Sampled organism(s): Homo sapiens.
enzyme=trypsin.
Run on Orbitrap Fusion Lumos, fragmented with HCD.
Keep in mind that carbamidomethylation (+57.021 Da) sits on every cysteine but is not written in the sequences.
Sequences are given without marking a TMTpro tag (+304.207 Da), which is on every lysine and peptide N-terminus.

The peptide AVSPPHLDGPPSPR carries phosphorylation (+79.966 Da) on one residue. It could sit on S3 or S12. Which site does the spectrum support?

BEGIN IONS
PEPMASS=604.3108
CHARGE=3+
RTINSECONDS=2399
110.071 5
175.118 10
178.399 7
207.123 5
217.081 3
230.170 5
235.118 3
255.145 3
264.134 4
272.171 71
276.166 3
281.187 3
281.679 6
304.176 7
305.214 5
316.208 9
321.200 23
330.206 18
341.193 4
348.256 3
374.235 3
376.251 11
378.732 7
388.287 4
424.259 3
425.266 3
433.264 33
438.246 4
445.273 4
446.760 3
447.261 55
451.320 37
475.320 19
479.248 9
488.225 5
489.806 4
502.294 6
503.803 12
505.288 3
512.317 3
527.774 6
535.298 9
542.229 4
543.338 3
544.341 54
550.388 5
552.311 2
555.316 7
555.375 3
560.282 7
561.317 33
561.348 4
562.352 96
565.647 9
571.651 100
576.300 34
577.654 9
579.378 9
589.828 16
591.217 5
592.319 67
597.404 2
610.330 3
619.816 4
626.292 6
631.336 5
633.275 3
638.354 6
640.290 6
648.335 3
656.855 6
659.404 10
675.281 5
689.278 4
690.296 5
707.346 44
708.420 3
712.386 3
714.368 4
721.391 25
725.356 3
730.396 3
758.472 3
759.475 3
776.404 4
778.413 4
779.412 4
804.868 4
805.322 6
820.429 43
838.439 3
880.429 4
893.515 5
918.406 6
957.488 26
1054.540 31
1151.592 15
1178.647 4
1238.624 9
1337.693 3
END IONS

S12 fits b6++ at 447.261, b8++ at 561.317 and b3+ at 562.352; the alternative, S3, fails to. The answer is S12, corresponding to AVSPPHLDGPPS[+79.9663]PR.

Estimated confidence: 99%
Fragment annotation: 110.071 = immonium H, 175.118 = y1+, 207.123 = internal PH-CO, 235.118 = internal PH, 255.145 = y2-NH3+, 272.171 = y2+, 305.214 = tag ion, 341.193 = y3-H3PO4+, 348.256 = a1+, 376.251 = b1+, 438.246 = y4-H3PO4+, 447.261 = b6++, 475.320 = b2+, 479.248 = y9-H3PO4++, 503.803 = b7++, 527.774 = y10-H3PO4++, 535.298 = y5-H3PO4+, 544.341 = b3-H2O+, 552.311 = b8-H2O++, 560.282 = internal PPHLD, 561.317 = b8++, 562.352 = b3+, 571.651 = parent-H3PO4+++, 576.300 = y11-H3PO4++, 589.828 = b9++, 592.319 = y6-H3PO4+, 619.816 = y12-H3PO4++, 633.275 = y5+, 638.354 = b10++, 659.404 = b4+, 690.296 = y6+, 707.346 = y7-H3PO4+, 721.391 = b12-H3PO4++, 805.322 = y7+, 820.429 = y8-H3PO4+, 893.515 = b6+, 918.406 = y8+, 957.488 = y9-H3PO4+, 1054.540 = y10-H3PO4+, 1151.592 = y11-H3PO4+, 1178.647 = b9+, 1238.624 = y12-H3PO4+, 1337.693 = y13-H3PO4+